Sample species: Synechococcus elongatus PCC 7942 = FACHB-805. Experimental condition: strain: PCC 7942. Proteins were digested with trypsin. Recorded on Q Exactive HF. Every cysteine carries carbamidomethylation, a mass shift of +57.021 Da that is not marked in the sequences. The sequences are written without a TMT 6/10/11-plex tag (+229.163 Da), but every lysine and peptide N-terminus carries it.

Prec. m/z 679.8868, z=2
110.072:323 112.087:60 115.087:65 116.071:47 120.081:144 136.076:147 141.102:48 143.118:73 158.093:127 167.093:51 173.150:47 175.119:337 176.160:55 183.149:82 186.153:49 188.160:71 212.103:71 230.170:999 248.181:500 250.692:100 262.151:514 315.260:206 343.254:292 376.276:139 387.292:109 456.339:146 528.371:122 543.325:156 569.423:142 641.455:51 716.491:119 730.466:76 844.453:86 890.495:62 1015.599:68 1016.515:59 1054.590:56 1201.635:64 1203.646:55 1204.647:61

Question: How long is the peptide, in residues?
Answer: 9 residues long.

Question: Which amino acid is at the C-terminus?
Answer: Arginine, symbol R.

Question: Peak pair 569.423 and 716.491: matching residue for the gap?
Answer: Taking the difference yields 147.068, in agreement with phenylalanine (F), residue mass 147.068.

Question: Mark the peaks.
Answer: 175.119 (y1+), 262.151 (y2+), 1016.515 (y8+), 343.254 (b1+), 456.339 (b2+), 569.423 (b3+), 716.491 (b4+), 158.093 (y1-NH3+), 315.260 (a1+), 110.072 (immonium H), 112.087 (immonium R-NH3), 120.081 (immonium F), 230.170 (intact tag)

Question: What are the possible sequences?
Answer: LILFHEDSR (0.99)

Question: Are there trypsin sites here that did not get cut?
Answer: It has none.